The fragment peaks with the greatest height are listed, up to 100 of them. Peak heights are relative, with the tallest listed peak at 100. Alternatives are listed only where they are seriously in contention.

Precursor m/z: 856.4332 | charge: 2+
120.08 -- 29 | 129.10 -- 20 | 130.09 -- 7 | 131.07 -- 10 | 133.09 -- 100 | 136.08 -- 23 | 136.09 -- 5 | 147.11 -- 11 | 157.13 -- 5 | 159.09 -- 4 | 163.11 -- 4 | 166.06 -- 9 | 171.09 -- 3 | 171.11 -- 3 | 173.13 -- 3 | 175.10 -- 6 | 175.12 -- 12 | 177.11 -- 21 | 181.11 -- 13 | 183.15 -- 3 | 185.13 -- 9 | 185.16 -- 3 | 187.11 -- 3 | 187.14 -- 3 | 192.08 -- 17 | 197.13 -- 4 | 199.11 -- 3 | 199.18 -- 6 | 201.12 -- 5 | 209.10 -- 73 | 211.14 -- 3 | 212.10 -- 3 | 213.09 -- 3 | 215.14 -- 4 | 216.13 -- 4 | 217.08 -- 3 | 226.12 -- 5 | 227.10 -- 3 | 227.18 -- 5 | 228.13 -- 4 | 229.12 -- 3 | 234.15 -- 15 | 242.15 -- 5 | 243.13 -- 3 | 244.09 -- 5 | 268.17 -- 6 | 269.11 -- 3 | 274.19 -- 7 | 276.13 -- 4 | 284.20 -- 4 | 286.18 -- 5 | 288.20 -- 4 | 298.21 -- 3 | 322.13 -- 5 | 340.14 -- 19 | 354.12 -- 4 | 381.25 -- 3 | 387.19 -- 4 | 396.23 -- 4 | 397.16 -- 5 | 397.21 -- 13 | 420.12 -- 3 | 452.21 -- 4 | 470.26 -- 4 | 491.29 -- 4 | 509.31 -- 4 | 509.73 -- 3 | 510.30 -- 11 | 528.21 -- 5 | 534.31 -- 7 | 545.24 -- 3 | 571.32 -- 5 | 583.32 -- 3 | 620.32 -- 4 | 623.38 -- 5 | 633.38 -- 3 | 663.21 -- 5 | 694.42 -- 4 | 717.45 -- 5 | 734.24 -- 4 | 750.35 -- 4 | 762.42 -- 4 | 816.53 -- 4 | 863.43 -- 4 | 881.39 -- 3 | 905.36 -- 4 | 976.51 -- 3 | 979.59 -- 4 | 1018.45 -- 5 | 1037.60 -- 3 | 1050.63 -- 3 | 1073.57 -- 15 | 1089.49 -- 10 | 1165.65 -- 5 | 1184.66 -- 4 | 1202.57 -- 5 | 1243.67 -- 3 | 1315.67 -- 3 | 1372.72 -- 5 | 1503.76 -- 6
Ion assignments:
147.11,y1
234.15,y2
397.21,y3
510.30,y4
623.38,y5
694.42,y6
1037.60,y9
1184.66,y10
1372.72,y12
1503.76,y13
209.10,b2
340.14,b3
397.16,b4
528.21,b5
905.36,b8
1018.45,b9
509.73,b9++
1089.49,b10
545.24,b10++
1202.57,b11
1315.67,b12
129.10,y1-H2O
130.09,y1-NH3
216.13,y2-H2O
322.13,b3-H2O
181.11,a2
298.21,int. LAI
120.08,imm(F)
136.08,imm(Y)
Best candidate: AHMGMFTELAILYSK (0.99)
Mods: none | Theoretical neutral mass: 1710.8473 Da | Mass error: +2.6 ppm | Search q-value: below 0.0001 | Residues the ladder does not order: A1-H2, T7-E8

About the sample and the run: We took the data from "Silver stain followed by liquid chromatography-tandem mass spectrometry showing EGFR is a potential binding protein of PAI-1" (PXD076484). organism=Homo sapiens. Sample details: strain: Panc-1; material: pancreatic ductal adenocarcinoma cells; treatment: pull-down with bait Flag-PAI-1; extract: anti-Flag immunoprecipitate. The protease used was trypsin. Which instrument and fragmentation? Q Exactive Plus and HCD.